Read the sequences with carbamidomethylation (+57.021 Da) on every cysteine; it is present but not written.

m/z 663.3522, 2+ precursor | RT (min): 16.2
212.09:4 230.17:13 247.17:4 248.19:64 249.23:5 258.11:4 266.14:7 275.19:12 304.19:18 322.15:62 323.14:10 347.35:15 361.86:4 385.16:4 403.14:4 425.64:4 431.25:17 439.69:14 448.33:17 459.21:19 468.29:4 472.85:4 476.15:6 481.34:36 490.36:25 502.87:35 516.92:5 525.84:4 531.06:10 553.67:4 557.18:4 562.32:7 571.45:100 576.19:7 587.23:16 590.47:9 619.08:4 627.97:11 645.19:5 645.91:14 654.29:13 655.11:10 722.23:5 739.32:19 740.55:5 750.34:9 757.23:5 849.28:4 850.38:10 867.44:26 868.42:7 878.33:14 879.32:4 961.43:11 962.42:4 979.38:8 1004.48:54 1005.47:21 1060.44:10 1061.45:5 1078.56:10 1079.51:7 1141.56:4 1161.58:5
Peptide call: ALHHQYQTVTK - confident, 99%
Modified residues: none | Precursor error: +0.8 ppm | Intensity explained: 81% | Bonds covered: 10 of 10 | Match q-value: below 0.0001 | Protein match: Putative teichuronic acid biosynthesis glycosyltransferase TuaC (tuaC, O32272) | Organism: Bacillus subtilis | Precursor neutral mass: 1324.690 Da
Explained peaks:
248.19 → y2
347.35 → y3
448.33 → y4
576.19 → y5
739.32 → y6
867.44 → y7
1004.48 → y8
502.87 → y8²⁺
1141.56 → y9
571.45 → y9²⁺
627.97 → y10²⁺
322.15 → b3
459.21 → b4
587.23 → b5
750.34 → b6
878.33 → b7
439.69 → b7²⁺
979.38 → b8
490.36 → b8²⁺
1078.56 → b9
590.47 → b10²⁺
230.17 → y2-H2O
304.19 → b3-H2O
961.43 → b8-H2O
481.34 → b8-H2O²⁺
1060.44 → b9-H2O
1161.58 → b10-H2O
431.25 → a4 or y4-NH3
850.38 → y7-NH3 or a7
654.29 → parent-H2O²⁺
868.42 → y7 13C
879.32 → b7 13C
1005.47 → y8 13C
1079.51 → b9 13C

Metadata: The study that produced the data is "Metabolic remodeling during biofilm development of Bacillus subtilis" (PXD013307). organism=Bacillus subtilis subsp. subtilis NCIB 3610 = ATCC 6051 = DSM 10. Sample conditions: strain: NCIB 3610; material: pellicle biofilm cells; time: 32 h. Enzyme used for proteolysis: trypsin. Fragmented by HCD. Fragments were measured at unit resolution, so match them within 0.5 m/z.